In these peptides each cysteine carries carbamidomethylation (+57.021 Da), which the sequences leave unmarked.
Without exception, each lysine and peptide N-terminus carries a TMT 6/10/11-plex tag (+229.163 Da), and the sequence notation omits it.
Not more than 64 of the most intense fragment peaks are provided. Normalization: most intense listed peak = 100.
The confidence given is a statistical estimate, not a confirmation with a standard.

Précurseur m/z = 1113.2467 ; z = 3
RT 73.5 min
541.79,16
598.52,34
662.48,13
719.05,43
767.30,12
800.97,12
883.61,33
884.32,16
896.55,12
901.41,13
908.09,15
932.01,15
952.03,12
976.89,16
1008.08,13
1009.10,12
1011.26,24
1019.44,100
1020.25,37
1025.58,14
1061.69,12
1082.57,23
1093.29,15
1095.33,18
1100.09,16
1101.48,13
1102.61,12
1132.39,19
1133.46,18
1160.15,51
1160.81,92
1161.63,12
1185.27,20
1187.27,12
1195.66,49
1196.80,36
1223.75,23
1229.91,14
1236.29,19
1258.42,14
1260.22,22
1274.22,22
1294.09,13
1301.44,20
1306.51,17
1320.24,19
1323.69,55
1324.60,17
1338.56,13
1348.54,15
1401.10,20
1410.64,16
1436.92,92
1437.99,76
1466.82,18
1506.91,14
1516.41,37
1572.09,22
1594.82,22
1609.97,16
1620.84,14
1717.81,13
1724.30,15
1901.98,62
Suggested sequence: IIPTLEEGLQLPSPTATSQLPLESDAVEC (90%)
Mods: only the fixed ones | Chemical formula: C143[13C]4H242N33[15N]O51S | Monoisotopic mass: 3336.7213 Da | Error: -0.9 ppm | Source protein: Heterogeneous nuclear ribonucleoprotein K (HNRNPK, P61978) | Protein's organism: Homo sapiens | Precursor neutral mass: 3336.718 Da | Cleavage: one end was not made by the enzyme | Residues the ladder does not order: I1-E6, P12-Q19, P21-C29
Ion assignments:
1019.44 y(9)
1132.39 y(10)
1901.98 y(18)
896.55 b(6)
1025.58 b(7)
1082.57 b(8)
541.79 b(8)^2
1195.66 b(9)
598.52 b(9)^2
1323.69 b(10)
662.48 b(10)^2
1436.92 b(11)
719.05 b(11)^2
1160.15 b(20)^2
1506.91 b(27)-18^2
1620.84 b(13) or y(15)
1717.81 y(16) or b(14)
1020.25 y(9)+i
1196.80 b(9)+i
1324.60 b(10)+i
1437.99 b(11)+i

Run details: Sample species: Homo sapiens. Conditions of this sample: material: cell line lysate. Peptides were generated by digestion with trypsin. Fragment spectra were generated by CID and measured on Orbitrap Fusion. Fragment m/z values are accurate only to about 0.5.